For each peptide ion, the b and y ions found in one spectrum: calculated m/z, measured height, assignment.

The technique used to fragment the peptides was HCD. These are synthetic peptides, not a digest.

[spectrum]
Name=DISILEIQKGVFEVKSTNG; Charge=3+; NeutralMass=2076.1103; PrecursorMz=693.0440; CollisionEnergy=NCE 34
m/z, int, annotation
190.0822, 5, y2
229.1183, 100, b2
291.1299, 6, y3
316.1503, 27, b3
429.2344, 10, b4
441.2218, 6, y8²⁺
506.2569, 24, y5
583.3142, 16, y11²⁺
605.3253, 39, y6
647.3435, 7, y12²⁺
703.8856, 14, y13²⁺
734.3679, 13, y7
768.4069, 19, y14²⁺
786.4376, 7, b14²⁺
824.9489, 19, y15²⁺
881.4363, 29, y8
912.5037, 23, b8
925.0069, 20, y17²⁺
1037.5262, 16, y10
1196.6885, 10, b11

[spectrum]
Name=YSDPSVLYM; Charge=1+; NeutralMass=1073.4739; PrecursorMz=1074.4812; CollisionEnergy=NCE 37
m/z, int, annotation
150.0583, 6, y1
251.1026, 27, b2
313.1216, 28, y2
366.1296, 100, b3
463.1823, 10, b4
550.2144, 20, b5
649.2828, 30, b6
762.3668, 6, b7

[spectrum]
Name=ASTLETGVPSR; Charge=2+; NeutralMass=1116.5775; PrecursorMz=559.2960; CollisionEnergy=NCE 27
m/z, int, annotation
159.0764, 7, b2
175.1190, 3, y1
260.1241, 20, b3
262.1510, 2, y2
308.6743, 1, y6²⁺
359.2037, 97, y3
373.2082, 12, b4
429.7376, 4, y8²⁺
458.2722, 14, y4
480.2614, 6, y9²⁺
502.2508, 9, b5
515.2936, 68, y5
523.7775, 2, y10²⁺
603.2985, 3, b6
616.3413, 100, y6
660.3199, 3, b7
745.3839, 92, y7
759.3883, 4, b8
856.4411, 1, b9
858.4680, 23, y8
959.5156, 8, y9
1046.5476, 1, y10

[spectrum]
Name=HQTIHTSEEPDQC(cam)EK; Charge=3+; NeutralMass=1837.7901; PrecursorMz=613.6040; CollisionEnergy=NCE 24
m/z, int, annotation
147.1128, 5, y1
266.1248, 12, b2
309.1613, 19, b5²⁺
359.6852, 24, b6²⁺
388.6658, 24, y6²⁺
403.2012, 16, b7²⁺
467.7225, 18, b8²⁺
480.2565, 5, b4
532.2438, 100, b9²⁺
564.2446, 11, y4
611.7482, 21, y10²⁺
617.3154, 16, b5
638.2836, 17, b11²⁺
776.3243, 57, y6
782.3282, 6, b13²⁺
787.3436, 19, y13²⁺
846.8495, 8, b14²⁺
851.3729, 26, y14²⁺
905.3669, 12, y7
1034.4095, 9, y8
1121.4415, 12, y9
1222.4893, 6, y10

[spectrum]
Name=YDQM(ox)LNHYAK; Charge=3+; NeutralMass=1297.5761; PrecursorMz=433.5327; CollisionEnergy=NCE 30
m/z, int, annotation
147.1128, 100, y1
218.1499, 50, y2
259.6397, 9, y4²⁺
279.0975, 34, b2
316.6612, 5, y5²⁺
373.2032, 10, y6²⁺
381.2133, 52, y3
407.1561, 9, b3
446.7209, 25, y7²⁺
459.6924, 8, b7²⁺
510.7502, 27, y8²⁺
518.2722, 44, y4
568.2637, 85, y9²⁺
632.3151, 43, y5
745.3992, 44, y6
892.4346, 36, y7
918.3774, 10, b7

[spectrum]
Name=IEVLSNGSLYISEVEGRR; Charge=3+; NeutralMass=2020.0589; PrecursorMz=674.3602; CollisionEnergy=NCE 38
m/z, int, annotation
175.1190, 54, y1
243.1339, 100, b2
259.1457, 3, y4²⁺
342.2024, 12, b3
388.2415, 7, y3
473.2592, 5, y8²⁺
554.7909, 9, y9²⁺
611.3329, 3, y10²⁺
616.3525, 7, y5
654.8489, 7, y11²⁺
683.3597, 20, y12²⁺
740.3812, 18, y13²⁺
745.3951, 5, y6
783.8972, 50, y14²⁺
832.4272, 12, y7
840.4392, 40, y15²⁺
889.9734, 29, y16²⁺
945.5112, 12, y8
954.4947, 9, y17²⁺
1108.5746, 7, y9